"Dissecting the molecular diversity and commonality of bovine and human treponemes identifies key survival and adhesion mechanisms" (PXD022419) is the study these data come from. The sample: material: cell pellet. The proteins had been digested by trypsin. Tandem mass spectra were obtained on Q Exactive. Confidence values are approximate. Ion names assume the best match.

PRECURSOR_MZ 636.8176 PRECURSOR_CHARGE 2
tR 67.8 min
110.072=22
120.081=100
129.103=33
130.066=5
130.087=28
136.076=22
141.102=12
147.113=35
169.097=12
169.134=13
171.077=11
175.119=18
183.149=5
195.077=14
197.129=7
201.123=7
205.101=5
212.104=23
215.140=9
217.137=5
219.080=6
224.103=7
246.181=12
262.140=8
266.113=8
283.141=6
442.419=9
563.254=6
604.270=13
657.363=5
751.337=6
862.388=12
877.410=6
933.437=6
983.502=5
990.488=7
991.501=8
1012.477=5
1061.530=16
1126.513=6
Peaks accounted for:
  147.113 y1
  262.140 y2
  877.410 y7
  990.488 y8
  1061.530 y9
  212.104 b2
  283.141 b3
  604.270 b6
  751.337 b7
  1126.513 b10
  129.103 y1-H2O
  130.087 y1-NH3
  195.077 b2-NH3
  266.113 b3-NH3
  141.102 int. PA-CO
  169.097 int. PA
  120.081 imm. F
Proposed peptide: NPALADFLFDK and a sodium ion in place of a proton (+21.982 Da), position not fixed by the fragments [90%]
Observed mass: 1271.621 Da